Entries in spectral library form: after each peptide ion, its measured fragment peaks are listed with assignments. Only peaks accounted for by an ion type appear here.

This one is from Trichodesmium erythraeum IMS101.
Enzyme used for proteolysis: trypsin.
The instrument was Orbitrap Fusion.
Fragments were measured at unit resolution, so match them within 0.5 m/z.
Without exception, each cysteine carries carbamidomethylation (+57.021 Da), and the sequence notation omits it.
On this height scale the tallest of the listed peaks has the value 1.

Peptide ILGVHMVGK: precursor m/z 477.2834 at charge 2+
mz 147.05 intensity 0.212 = y1
mz 199.16 intensity 0.792 = a2
mz 204.13 intensity 0.209 = y2
mz 227.06 intensity 0.284 = b2
mz 284.17 intensity 0.191 = b3
mz 303.09 intensity 0.219 = y3
mz 420.65 intensity 0.224 = y8^2
mz 434.14 intensity 0.355 = y4
mz 492.19 intensity 0.186 = a5
mz 571.22 intensity 0.487 = y5
mz 572.23 intensity 0.139 = y5 13C
mz 727.27 intensity 1.000 = y7
mz 728.32 intensity 0.345 = y7 13C
mz 840.35 intensity 0.251 = y8
mz 841.42 intensity 0.149 = y8 13C
Estimated probability: 0.99

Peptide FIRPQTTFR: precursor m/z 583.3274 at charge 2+
mz 175.03 intensity 0.311 = y1
mz 233.07 intensity 0.446 = a2
mz 261.04 intensity 0.123 = b2
mz 400.12 intensity 0.093 = b3-17
mz 417.20 intensity 0.265 = b3
mz 453.23 intensity 0.094 = y7^2
mz 524.21 intensity 0.108 = y4
mz 634.28 intensity 0.174 = y5-18
mz 642.28 intensity 0.098 = b5
mz 749.29 intensity 1.000 = y6
mz 750.31 intensity 0.325 = y6 13C
mz 816.39 intensity 0.094 = a7
mz 844.41 intensity 0.177 = b7
mz 888.37 intensity 0.343 = y7-17
mz 889.35 intensity 0.207 = y7-17 13C
mz 963.47 intensity 0.199 = a8
Estimated probability: 0.99

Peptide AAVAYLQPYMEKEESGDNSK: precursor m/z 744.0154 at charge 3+
mz 135.97 intensity 0.493 = immonium Y
mz 143.04 intensity 0.514 = b2
mz 234.09 intensity 0.320 = y2
mz 242.06 intensity 0.972 = b3
mz 348.10 intensity 0.793 = y3
mz 607.09 intensity 0.368 = y6
mz 610.31 intensity 0.514 = b11-18^2
mz 736.12 intensity 0.662 = y7
mz 757.26 intensity 1.000 = y13^2
mz 797.34 intensity 0.328 = b8-17
mz 812.21 intensity 0.633 = b14^2
mz 865.22 intensity 0.757 = y8
mz 993.37 intensity 0.451 = y9
mz 1253.41 intensity 0.464 = y11
mz 1254.42 intensity 0.364 = y11 13C
mz 1513.53 intensity 0.576 = y13
Estimated probability: 0.99